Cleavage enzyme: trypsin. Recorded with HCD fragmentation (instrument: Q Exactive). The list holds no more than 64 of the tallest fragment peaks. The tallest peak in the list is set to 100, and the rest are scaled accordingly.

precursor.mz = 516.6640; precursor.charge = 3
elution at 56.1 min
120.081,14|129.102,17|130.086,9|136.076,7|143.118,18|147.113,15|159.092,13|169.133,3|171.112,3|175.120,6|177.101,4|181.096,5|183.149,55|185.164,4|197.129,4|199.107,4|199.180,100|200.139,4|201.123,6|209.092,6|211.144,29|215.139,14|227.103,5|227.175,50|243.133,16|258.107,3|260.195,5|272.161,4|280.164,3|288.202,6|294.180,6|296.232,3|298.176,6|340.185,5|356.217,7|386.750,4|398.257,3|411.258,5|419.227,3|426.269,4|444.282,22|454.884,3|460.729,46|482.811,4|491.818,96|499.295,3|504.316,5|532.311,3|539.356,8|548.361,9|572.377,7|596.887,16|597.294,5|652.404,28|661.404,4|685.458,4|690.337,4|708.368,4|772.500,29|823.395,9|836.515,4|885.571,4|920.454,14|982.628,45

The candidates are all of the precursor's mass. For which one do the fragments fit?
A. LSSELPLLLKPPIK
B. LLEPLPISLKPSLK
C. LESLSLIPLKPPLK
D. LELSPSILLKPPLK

Chosen: B (LLEPLPISLKPSLK).

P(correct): 99%
Fragment matches: y1-H2O 129.102; y1-NH3 130.086; y1 147.113; internal PL-CO 183.149; internal EP-CO 199.107; a2 199.180; internal IS 201.123; internal EP-H2O 209.092; internal PL 211.144; internal LE-CO 215.139; internal EP 227.103; b2 227.175; internal LE 243.133; y2 260.195; internal PIS-H2O 280.164; internal PIS 298.176; internal LEP 340.185; b3 356.217; y7++ 386.750; y11+++ 398.257; internal LPIS 411.258; y4-H2O 426.269; y4 444.282; y9-H2O++ 482.811; y9++ 491.818; y10-H2O++ 539.356; y10++ 548.361; y5 572.377; y11++ 596.887; y12-H2O++ 652.404; y12++ 661.404; y6 685.458; y7 772.500; y8 885.571; y9 982.628